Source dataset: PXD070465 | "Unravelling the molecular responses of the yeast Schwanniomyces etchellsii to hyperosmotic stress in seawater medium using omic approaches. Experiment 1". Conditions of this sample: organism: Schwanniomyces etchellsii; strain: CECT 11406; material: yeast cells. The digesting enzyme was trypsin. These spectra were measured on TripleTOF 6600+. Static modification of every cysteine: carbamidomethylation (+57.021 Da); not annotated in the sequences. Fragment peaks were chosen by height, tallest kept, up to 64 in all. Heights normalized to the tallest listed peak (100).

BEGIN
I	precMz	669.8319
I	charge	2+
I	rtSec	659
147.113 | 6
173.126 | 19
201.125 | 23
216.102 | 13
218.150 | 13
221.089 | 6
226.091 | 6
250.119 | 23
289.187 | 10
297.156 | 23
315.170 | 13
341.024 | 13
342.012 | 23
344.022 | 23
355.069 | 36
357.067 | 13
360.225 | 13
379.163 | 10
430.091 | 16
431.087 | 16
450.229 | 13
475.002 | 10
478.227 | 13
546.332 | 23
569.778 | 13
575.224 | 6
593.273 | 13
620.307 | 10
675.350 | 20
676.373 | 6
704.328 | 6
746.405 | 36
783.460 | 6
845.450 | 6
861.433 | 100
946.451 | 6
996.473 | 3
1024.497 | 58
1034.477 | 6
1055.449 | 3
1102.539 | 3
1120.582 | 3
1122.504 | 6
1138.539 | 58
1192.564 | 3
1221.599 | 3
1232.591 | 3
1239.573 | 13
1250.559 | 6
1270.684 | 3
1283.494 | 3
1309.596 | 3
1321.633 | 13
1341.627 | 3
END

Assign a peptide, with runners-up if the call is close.
- VTNYDAESVAAAK: firm

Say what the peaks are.
y_9+ (861.433) | y_10+ (1024.497) | y_11+ (1138.539) | y_8+ (746.405) | b_2+ (201.125) | b_3-H2O+ (297.156) | y_6+ (546.332) | a_2+ (173.126) | y_2+ (218.150) | b_3+ (315.170) | y_4+ (360.225) | b_4+ (478.227) | y_11++ (569.778) | y_12+ (1239.573) | y_3+ (289.187) | internal TNY (379.163) | y_12++ (620.307) | y_1+ (147.113) | b_12+ (1192.564)

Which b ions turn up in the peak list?
b2, b3, b4 and b12.

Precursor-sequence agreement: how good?
The calculated m/z is 669.8304, so the error is +2.2 ppm.